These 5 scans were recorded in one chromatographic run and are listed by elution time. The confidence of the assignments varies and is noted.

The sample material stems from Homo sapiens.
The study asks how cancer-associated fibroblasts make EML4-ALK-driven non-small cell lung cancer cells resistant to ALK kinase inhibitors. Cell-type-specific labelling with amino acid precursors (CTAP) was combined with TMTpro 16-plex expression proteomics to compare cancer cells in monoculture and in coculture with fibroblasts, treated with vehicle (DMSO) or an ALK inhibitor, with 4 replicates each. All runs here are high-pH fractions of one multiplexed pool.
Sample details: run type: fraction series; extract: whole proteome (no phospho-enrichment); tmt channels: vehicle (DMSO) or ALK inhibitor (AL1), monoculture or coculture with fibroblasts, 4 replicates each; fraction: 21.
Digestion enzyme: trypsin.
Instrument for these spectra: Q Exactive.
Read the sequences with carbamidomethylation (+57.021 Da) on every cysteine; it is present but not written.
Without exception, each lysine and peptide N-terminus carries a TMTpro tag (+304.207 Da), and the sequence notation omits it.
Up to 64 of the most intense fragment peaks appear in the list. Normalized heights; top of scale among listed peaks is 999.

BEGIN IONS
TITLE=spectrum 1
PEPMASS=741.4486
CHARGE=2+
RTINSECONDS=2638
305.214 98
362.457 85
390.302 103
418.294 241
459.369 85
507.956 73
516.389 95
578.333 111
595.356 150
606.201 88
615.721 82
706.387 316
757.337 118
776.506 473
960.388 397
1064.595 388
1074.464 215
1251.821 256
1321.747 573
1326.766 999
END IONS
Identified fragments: nothing assigned
Proposed peptides: not identified

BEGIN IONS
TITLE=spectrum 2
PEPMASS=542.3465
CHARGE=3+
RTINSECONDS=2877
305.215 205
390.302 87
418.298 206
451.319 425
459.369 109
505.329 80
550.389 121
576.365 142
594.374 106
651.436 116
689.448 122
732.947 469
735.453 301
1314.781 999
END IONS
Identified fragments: y1 +K (451.32) | y2 +V (550.39) | y3 +T (651.44) | b1 +I (418.30) | b2 +S (505.33) | b3 +A (576.37) | b4 +L (689.45) | a1 (390.30) | cleaved tag (305.22)
Proposed peptides:
- ISALERTVK (confidence 99%)
Protein: Golgin subfamily B member 1 (GOLGB1, Q14789)
Residues: 2035-2043

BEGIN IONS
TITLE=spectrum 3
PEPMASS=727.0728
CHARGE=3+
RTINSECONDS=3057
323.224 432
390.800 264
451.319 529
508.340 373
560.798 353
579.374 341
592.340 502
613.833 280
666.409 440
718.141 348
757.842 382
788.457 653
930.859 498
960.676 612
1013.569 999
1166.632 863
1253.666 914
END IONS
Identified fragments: y1 +K (451.32) | y2 +Q (579.37) | y3 +S (666.41) | y8 (1166.63) | b2 +WT (592.34) | b4 +PV (788.46) | b7 +GPA (1013.57)
Proposed peptides:
- WTPVGPAPSTSQSQK (confidence 90%)
Protein: AF4/FMR2 family member 4 (AFF4, Q9UHB7)
Residues: 108-122

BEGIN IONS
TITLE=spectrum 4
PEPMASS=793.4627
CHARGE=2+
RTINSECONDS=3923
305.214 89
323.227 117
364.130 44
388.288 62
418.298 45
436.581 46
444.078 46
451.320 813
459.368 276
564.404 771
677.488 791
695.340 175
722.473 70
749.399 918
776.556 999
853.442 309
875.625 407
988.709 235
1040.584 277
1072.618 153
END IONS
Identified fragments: nothing assigned
Proposed peptides: none found

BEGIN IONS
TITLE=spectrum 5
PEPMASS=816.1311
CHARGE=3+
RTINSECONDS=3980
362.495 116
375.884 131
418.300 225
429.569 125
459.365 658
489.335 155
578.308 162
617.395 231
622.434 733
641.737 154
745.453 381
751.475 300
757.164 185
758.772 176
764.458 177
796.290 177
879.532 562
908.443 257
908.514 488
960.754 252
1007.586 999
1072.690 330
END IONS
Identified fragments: nothing assigned
Proposed peptides: not identified